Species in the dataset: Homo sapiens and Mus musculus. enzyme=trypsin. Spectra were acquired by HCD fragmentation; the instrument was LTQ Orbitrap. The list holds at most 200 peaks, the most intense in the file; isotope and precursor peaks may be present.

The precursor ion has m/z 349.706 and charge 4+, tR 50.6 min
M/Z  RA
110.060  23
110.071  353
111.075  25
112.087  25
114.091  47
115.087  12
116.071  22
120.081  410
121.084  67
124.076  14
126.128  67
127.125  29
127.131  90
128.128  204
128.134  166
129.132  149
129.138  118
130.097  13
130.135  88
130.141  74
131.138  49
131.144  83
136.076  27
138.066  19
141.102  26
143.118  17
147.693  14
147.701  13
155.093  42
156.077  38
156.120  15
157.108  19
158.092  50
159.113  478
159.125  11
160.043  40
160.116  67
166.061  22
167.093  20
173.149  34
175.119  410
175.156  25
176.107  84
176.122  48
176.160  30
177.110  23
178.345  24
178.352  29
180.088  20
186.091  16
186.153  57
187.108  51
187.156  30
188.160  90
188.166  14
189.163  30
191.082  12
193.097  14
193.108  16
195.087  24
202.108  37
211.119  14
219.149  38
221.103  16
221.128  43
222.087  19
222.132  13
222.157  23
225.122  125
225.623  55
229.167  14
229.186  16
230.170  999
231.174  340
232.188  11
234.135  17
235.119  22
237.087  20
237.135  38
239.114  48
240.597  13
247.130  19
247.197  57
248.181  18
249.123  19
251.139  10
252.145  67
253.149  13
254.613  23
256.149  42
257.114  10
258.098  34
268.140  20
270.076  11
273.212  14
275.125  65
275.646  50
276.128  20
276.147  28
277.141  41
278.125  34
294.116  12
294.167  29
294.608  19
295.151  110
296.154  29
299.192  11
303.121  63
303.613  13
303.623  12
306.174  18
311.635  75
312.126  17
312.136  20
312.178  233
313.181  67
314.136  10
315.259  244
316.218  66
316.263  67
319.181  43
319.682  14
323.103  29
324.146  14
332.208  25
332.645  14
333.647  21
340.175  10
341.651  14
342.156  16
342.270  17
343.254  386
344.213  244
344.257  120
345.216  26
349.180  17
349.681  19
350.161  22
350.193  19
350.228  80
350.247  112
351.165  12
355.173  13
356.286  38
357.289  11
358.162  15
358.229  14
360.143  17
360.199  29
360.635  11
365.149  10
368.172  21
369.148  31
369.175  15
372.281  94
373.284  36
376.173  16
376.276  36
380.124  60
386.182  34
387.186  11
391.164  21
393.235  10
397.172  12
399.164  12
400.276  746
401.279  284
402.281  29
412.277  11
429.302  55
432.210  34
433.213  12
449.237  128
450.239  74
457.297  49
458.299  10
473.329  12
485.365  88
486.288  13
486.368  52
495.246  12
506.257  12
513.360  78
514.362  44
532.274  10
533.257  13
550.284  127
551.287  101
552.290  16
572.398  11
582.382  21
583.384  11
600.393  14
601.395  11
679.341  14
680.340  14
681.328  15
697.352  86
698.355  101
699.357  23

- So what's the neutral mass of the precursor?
  1394.795 Da, found by subtracting 1.00728 from the m/z and multiplying the difference by 4.

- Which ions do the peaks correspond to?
  175.12 → y1
312.18 → y2
449.24 → y3
225.12 → y3++
550.28 → y4
275.65 → y4++
697.35 → y5
343.25 → b1
400.28 → b2
513.36 → b3
600.39 → b4
157.11 → y1-H2O
158.09 → y1-NH3
294.17 → y2-H2O
432.21 → y3-NH3
532.27 → y4-H2O
533.26 → y4-NH3
679.34 → y5-H2O
340.18 → y5-H2O++
582.38 → b4-H2O
315.26 → a1
372.28 → a2
485.37 → a3
572.40 → a4
159.11 → SV-CO internal
187.11 → SV internal
211.12 → TH-CO internal
221.10 → TH-H2O internal
221.13 → FT-CO internal
239.11 → TH internal
247.13 → HH-CO internal
249.12 → FT internal
275.13 → HH internal
358.16 → THH-H2O internal
368.17 → FTH-H2O internal
376.17 → THH internal
386.18 → FTH internal
110.07 → imm(H)
112.09 → imm(R-NH3)
120.08 → imm(F)
230.17 → tag ion
126.13 → reporter ion
127.13 → reporter ion
127.13 → reporter ion
128.13 → reporter ion
128.13 → reporter ion
129.13 → reporter ion
129.14 → reporter ion
130.14 → reporter ion
130.14 → reporter ion
131.14 → reporter ion
131.14 → reporter ion
111.08 → imm(H) 13C
121.08 → imm(F) 13C
160.12 → SV-CO internal 13C
176.12 → y1 13C
222.13 → FT-CO internal 13C
225.62 → y3++ 13C
231.17 → tag ion 13C
276.13 → HH internal 13C
276.15 → y4++ 13C
313.18 → y2 13C
316.26 → a1 13C
344.26 → b1 13C
373.28 → a2 13C
387.19 → FTH internal 13C
401.28 → b2 13C
402.28 → b2 13C2
433.21 → y3-NH3 13C
450.24 → y3 13C
486.37 → a3 13C
514.36 → b3 13C
583.38 → b4-H2O 13C
601.40 → b4 13C

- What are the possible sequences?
  (+229.16)-LGLSVFTHHR
Estimated probability: 0.99